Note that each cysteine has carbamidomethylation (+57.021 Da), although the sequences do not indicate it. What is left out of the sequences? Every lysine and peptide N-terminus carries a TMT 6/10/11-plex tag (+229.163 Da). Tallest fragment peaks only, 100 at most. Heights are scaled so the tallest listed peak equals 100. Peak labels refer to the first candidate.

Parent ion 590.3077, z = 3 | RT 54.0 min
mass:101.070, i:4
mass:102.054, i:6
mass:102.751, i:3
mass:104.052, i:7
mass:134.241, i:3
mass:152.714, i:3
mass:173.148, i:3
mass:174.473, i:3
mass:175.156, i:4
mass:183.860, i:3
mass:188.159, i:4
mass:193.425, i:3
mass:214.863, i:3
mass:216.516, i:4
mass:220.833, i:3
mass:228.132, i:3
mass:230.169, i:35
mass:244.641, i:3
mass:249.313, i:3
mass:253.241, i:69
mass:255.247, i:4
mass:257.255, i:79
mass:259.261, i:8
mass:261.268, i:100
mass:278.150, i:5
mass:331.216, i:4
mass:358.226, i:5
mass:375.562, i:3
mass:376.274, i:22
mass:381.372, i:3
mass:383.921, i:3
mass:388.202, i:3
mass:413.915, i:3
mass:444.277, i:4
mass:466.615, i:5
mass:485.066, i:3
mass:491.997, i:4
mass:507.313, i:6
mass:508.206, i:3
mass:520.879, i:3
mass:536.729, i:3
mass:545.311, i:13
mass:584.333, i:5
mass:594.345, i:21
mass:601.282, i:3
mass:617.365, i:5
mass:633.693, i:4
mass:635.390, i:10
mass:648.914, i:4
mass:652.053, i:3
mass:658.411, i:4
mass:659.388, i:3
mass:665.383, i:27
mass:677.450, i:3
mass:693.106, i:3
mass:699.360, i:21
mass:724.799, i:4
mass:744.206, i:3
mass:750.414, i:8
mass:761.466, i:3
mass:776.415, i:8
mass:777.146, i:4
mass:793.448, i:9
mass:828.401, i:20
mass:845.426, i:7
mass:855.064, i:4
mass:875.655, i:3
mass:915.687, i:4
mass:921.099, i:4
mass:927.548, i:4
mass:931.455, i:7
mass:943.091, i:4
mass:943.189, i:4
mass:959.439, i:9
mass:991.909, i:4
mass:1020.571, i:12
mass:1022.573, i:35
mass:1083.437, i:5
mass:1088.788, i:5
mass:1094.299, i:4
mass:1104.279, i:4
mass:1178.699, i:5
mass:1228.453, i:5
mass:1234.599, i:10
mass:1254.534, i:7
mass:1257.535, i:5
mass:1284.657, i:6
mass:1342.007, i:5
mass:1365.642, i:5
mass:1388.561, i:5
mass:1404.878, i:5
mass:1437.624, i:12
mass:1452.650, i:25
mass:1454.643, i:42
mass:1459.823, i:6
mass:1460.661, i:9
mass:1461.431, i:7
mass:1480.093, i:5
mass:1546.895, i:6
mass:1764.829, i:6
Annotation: 376.274 y1 +K, 507.313 y2 +M, 594.345 y3 +S, 665.383 y4 +A, 358.226 b1 +Q, 845.426 b5, 776.415 y5-17, 584.333 b3-17, 699.360 b4-17, 828.401 b5-17, 959.439 b6-17, 101.070 imm(Q), 102.054 imm(E), 104.052 imm(M), 230.169 cleaved tag
Best match: QSRDEMQASMK
Conf.: 99%
PTMs: only the fixed ones | Chemical formula: C66[13C]8H127N19[15N]2O24S2 | Calculated monoisotopic mass: 1767.9013 Da | Mass error: -0.0 ppm | Intensity explained: 22% | Backbone bonds with an ion: 6 of 10 | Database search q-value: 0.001 | From protein: Myosin heavy chain (MGAL_10B062845, A0A8B6EPW8) | Protein's organism: Mytilus galloprovincialis | Precursor neutral mass: 1767.901 Da | Order not fixed by the main ion series: S2-E5, M6-Q7

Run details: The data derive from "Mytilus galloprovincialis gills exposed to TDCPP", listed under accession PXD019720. Material from Mytilus galloprovincialis was analysed. The sample: run type: fraction series; material: gills; mixed conditions: control, solvent control (acetone) and TDCPP 10 µg/L at 7 and 28 days; extract: high pH reversed-phase peptide fraction; fraction: fraction 4. Peptides were produced with trypsin as the protease. Measured on LTQ Orbitrap Elite.